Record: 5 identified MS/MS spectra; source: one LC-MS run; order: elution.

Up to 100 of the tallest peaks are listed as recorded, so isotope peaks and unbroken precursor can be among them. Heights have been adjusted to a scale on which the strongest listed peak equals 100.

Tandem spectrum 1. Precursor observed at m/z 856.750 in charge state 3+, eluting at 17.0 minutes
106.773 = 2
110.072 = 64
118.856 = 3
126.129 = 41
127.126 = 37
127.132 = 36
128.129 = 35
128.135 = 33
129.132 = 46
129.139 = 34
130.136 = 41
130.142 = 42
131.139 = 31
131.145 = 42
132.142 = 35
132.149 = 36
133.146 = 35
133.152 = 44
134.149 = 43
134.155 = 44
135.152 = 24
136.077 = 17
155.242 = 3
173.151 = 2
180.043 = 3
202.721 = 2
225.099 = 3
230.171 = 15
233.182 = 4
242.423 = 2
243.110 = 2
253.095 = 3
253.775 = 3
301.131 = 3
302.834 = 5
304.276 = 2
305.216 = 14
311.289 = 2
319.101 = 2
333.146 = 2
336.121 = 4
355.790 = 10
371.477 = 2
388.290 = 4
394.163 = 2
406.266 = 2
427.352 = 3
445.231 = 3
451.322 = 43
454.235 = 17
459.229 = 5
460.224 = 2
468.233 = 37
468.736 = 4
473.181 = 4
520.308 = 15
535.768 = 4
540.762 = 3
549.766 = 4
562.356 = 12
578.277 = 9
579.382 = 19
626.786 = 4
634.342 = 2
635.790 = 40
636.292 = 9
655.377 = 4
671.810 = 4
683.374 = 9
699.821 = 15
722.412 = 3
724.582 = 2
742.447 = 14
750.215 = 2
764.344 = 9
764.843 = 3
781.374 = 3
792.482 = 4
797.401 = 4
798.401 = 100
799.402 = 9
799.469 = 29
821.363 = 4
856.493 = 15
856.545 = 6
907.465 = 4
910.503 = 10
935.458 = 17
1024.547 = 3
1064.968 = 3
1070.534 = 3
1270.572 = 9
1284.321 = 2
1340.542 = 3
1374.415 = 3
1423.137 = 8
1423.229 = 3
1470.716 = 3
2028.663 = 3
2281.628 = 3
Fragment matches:
y(1) +K[TMTpro] 451.32
y(2) +Q 579.38
y(3) +Y 742.45
y(4) +G 799.47
y(11) 1470.72
b(1) +[TMTpro]-T 406.27
b(2) +N 520.31
b(3) +Y 683.37
b(4) +D 798.40
b(5) +H 935.46
b(5) 2+ 468.23
b(6) 2+ +Y 549.77
b(7) 2+ +G 578.28
b(8) +D 1270.57
b(8) 2+ 635.79
b(10) 2+ +AG 699.82
b(11) 2+ +E 764.34
b(12) 2+ +N 821.36
y(2)-NH3 562.36
y(5)-NH3 910.50
y(6)-NH3 1024.55
b(4)-NH3 781.37
b(5)-H2O 2+ 459.23
b(6)-H2O 2+ 540.76
b(8)-H2O 2+ 626.79
a(3) 655.38
a(5) 907.47
int(DH-CO) 225.10
int(NQ) 243.11
int(DH) 253.10
int(HY) 301.13
int(YGD) 336.12
int(DHYG) 473.18
Imm-H 110.07
Imm-Y 136.08
tag ion 305.22
reporter 126.13
reporter 127.13
reporter 127.13
reporter 128.13
reporter 128.14
reporter 129.13
reporter 129.14
reporter 130.14
reporter 130.14
reporter 131.14
reporter 131.15
reporter 132.14
reporter 132.15
reporter 133.15
reporter 133.15
reporter 134.15
reporter 134.16
reporter 135.15
b(5) 2+ 13C 468.74
b(8) 2+ 13C 636.29
b(11) 2+ 13C 764.84
b(4) 13C 799.40
Leading candidate: [TMTpro]-TNYDHYGDAGENQGYQK[TMTpro] (99%)

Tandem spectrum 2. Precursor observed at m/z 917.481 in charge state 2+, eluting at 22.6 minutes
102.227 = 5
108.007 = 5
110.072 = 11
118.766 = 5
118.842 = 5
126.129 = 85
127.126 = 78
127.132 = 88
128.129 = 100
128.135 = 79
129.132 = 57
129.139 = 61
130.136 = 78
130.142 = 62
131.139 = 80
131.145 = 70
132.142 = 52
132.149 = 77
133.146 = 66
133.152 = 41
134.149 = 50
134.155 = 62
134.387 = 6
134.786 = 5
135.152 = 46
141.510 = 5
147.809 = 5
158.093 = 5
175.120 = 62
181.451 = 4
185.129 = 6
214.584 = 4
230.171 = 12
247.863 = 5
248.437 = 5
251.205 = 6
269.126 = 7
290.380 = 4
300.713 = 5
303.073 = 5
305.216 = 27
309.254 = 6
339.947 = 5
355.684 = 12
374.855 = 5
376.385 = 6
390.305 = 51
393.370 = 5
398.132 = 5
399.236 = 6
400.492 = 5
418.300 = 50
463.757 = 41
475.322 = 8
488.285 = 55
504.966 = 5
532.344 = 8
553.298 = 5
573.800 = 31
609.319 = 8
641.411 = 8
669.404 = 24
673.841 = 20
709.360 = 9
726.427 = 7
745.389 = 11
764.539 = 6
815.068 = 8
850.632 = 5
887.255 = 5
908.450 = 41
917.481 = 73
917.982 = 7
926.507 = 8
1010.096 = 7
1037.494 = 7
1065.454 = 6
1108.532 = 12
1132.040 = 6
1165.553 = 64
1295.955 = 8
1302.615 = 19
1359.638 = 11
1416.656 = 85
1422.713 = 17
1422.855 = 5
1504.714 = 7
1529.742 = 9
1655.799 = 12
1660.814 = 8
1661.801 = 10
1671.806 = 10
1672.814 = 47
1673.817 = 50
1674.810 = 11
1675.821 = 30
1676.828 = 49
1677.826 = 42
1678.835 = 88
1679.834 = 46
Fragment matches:
y(1) +R 175.12
y(4) +ALE 488.29
y(7) +GAE 745.39
y(8) +Y 908.45
y(9) +E 1037.49
y(10) +A 1108.53
y(11) +G 1165.55
y(12) +H 1302.62
y(13) +G 1359.64
y(14) +G 1416.66
b(1) +[TMTpro]-I 418.30
b(2) +G 475.32
b(3) +G 532.34
b(4) +H 669.40
b(5) +G 726.43
b(7) +AE 926.51
b(7) 2+ 463.76
b(9) 2+ +YG 573.80
b(10) 2+ +A 609.32
b(11) 2+ +E 673.84
b(12) 2+ +A 709.36
y(1)-NH3 158.09
y(3)-H2O 399.24
a(1) 390.31
a(4) 641.41
precursor 2+ 917.48
int(AL) 185.13
Imm-H 110.07
tag ion 305.22
reporter 126.13
reporter 127.13
reporter 127.13
reporter 128.13
reporter 128.14
reporter 129.13
reporter 129.14
reporter 130.14
reporter 130.14
reporter 131.14
reporter 131.15
reporter 132.14
reporter 132.15
reporter 133.15
reporter 133.15
reporter 134.15
reporter 134.16
reporter 135.15
precursor 2+ 13C 917.98
Leading candidate: [TMTpro]-IGGHGAEYGAEALER (99%)

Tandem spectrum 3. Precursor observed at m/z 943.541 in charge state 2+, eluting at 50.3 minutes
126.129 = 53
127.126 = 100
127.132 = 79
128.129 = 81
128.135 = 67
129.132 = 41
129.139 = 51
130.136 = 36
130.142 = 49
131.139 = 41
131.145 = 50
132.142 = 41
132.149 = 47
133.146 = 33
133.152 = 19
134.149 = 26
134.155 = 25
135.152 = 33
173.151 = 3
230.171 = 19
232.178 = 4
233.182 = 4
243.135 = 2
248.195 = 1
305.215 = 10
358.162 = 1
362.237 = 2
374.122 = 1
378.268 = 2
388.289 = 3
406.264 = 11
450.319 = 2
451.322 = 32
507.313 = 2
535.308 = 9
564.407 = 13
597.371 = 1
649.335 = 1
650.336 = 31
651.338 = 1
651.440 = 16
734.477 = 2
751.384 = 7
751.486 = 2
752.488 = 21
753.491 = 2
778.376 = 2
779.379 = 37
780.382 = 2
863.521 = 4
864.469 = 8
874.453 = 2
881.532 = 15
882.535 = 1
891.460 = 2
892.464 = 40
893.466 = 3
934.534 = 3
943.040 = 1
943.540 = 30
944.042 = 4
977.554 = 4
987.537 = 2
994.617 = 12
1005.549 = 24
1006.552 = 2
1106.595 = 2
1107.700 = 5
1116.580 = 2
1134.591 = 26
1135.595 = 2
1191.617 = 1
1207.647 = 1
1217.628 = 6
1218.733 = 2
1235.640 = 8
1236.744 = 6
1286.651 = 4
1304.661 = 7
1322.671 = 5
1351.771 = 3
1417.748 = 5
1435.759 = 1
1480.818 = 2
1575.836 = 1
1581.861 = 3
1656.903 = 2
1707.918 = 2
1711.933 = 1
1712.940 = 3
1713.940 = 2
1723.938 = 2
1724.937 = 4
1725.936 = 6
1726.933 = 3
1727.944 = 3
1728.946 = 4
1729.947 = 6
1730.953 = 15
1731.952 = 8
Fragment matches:
y(1) +K[TMTpro] 451.32
y(2) +L 564.41
y(3) +S 651.44
y(4) +T 752.49
y(5) +E 881.53
y(6) +L 994.62
y(7) +L 1107.70
y(8) +E 1236.74
y(9) +D 1351.77
y(10) +E 1480.82
b(1) +[TMTpro]-T 406.26
b(2) +E 535.31
b(3) +D 650.34
b(4) +E 779.38
b(5) +L 892.46
b(6) +L 1005.55
b(7) +E 1134.59
b(8) +T 1235.64
b(9) +S 1322.67
b(10) +L 1435.76
y(4)-H2O 734.48
y(5)-H2O 863.52
y(8)-H2O 1218.73
b(5)-H2O 874.45
b(6)-H2O 987.54
b(7)-H2O 1116.58
b(8)-H2O 1217.63
b(9)-H2O 1304.66
b(10)-H2O 1417.75
a(1) 378.27
a(2) 507.31
a(4) 751.38
a(5) 864.47
a(6) 977.55
a(7) 1106.60
a(8) 1207.65
precursor-H2O 2+ 934.53
precursor 2+ 943.54
int(EL) 243.14
int(DEL) 358.16
int(EDE) 374.12
tag ion 305.22
reporter 126.13
reporter 127.13
reporter 127.13
reporter 128.13
reporter 128.14
reporter 129.13
reporter 129.14
reporter 130.14
reporter 130.14
reporter 131.14
reporter 131.15
reporter 132.14
reporter 132.15
reporter 133.15
reporter 133.15
reporter 134.15
reporter 134.16
reporter 135.15
b(3) 13C 651.34
y(4) 13C 753.49
b(4) 13C 780.38
y(5) 13C 882.54
b(5) 13C 893.47
precursor 2+ 13C 944.04
b(6) 13C 1006.55
b(7) 13C 1135.60
Leading candidate: [TMTpro]-TEDELLETSLK[TMTpro] (99%)

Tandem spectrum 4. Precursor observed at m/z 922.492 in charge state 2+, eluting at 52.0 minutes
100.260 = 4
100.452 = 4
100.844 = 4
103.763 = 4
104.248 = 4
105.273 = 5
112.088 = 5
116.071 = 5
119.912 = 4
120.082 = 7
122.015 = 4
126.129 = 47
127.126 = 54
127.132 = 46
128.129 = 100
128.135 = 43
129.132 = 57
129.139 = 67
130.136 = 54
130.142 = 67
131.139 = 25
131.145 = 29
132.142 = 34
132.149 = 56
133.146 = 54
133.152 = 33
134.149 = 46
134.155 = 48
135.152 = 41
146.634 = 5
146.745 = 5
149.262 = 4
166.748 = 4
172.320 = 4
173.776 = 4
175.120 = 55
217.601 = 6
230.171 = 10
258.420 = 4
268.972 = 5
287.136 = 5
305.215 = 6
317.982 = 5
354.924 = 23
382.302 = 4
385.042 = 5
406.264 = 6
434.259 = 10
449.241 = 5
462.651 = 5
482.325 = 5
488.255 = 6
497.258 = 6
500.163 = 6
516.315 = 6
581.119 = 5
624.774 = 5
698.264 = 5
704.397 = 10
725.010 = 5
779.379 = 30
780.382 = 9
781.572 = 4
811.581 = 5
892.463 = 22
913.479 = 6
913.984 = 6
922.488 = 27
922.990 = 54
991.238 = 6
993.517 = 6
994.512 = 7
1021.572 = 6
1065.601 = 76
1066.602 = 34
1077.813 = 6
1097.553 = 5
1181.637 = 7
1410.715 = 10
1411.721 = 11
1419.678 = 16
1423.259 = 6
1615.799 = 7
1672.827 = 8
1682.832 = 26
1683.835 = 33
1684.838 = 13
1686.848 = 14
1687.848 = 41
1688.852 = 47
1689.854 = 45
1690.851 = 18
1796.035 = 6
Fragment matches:
y(1) +R 175.12
y(4) +LVE 516.32
y(6) +ST 704.40
y(9) +ITF 1065.60
y(12) +TED 1410.72
b(1) +[TMTpro]-E 434.26
b(4) +TED 779.38
b(5) +I 892.46
b(6) +T 993.52
y(2)-NH3 287.14
a(1) 406.26
precursor-H2O 2+ 913.48
precursor 2+ 922.49
int(ITFS) 449.24
Imm-R-NH3 112.09
Imm-F 120.08
tag ion 305.22
reporter 126.13
reporter 127.13
reporter 127.13
reporter 128.13
reporter 128.14
reporter 129.13
reporter 129.14
reporter 130.14
reporter 130.14
reporter 131.14
reporter 131.15
reporter 132.14
reporter 132.15
reporter 133.15
reporter 133.15
reporter 134.15
reporter 134.16
reporter 135.15
b(4) 13C 780.38
precursor-H2O 2+ 13C 913.98
precursor 2+ 13C 922.99
b(6) 13C 994.51
y(9) 13C 1066.60
y(12) 13C 1411.72
Leading candidate: [TMTpro]-ETEDITFSTLVER (99%)

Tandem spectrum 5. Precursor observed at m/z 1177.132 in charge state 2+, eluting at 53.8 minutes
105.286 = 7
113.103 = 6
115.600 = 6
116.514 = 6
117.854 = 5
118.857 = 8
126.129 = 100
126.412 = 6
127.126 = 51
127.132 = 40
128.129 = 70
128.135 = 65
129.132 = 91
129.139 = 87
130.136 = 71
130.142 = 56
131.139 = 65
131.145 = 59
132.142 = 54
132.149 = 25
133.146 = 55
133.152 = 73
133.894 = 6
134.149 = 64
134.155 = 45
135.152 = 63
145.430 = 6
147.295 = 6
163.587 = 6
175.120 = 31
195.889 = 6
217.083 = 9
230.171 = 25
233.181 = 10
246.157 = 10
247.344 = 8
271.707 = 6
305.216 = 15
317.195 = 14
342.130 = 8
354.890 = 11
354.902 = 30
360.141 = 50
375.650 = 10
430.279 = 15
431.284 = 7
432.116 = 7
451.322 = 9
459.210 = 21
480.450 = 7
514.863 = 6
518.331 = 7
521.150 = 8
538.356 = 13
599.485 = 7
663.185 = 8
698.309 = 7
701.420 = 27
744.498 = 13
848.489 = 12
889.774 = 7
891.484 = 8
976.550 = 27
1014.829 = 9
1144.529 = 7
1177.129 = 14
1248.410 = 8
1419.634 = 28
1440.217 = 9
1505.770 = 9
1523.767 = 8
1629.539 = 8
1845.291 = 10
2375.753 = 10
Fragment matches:
y(1) +K[TMTpro] 451.32
y(2) +S 538.36
y(3) +Y 701.42
y(4) +F 848.49
y(5) +Q 976.55
y(9) 2+ 891.48
b(3) +[Acetyl]-TSE 360.14
b(4) +V 459.21
b(10) 1505.77
b(3)-H2O 342.13
precursor 2+ 1177.13
tag ion 305.22
reporter 126.13
reporter 127.13
reporter 127.13
reporter 128.13
reporter 128.14
reporter 129.13
reporter 129.14
reporter 130.14
reporter 130.14
reporter 131.14
reporter 131.15
reporter 132.14
reporter 132.15
reporter 133.15
reporter 133.15
reporter 134.15
reporter 134.16
reporter 135.15
Leading candidate: [Acetyl]-TSEVIEDEK[TMTpro]QFYSK[TMTpro] (99%)

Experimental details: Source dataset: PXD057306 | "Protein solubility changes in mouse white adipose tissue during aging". The specimen is from Mus musculus. The study examines how protein solubility (the insoluble proteome) changes in mouse white adipose tissue with aging. Soluble and insoluble tissue fractions were labeled with 18-plex TMT, pooled into one mix, and analyzed as a series of basic pH reverse phase fractions. Conditions of this sample: run type: fraction series; material: white adipose tissue; fraction: basic pH reverse phase fraction 19. enzyme=trypsin. Recorded with HCD fragmentation (instrument: Q Exactive HF).